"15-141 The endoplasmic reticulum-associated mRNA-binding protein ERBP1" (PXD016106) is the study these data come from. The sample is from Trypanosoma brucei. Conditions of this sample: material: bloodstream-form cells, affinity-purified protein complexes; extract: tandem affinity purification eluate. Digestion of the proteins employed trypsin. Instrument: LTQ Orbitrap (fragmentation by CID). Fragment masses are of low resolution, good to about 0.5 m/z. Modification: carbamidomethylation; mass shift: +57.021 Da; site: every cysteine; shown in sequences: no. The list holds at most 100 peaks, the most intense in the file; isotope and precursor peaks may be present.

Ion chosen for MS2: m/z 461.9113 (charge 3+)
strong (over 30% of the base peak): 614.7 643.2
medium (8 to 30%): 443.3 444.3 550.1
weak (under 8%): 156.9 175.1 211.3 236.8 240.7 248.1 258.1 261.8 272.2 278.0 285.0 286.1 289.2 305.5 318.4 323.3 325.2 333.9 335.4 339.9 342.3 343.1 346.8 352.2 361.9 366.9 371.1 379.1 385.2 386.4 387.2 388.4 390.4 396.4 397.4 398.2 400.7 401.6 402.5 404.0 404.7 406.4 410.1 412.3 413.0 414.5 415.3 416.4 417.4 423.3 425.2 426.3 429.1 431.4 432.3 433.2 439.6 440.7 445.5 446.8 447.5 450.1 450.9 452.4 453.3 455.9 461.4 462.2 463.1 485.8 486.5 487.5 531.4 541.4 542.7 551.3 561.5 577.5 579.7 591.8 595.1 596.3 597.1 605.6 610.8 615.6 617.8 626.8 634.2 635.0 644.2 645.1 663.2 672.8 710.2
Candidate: VGEQFTLMFRR
Conf.: 0.99
Next best: nothing close
Intensity explained: 60%
Backbone bonds with an ion: 5 of 10
Taxon: Trypanosoma brucei
Neutral mass: 1382.712 Da
Marked peaks:
y6 2+	412.3
y7 2+	485.8
y8 2+	550.1
y9 2+	614.7
y10 2+	643.2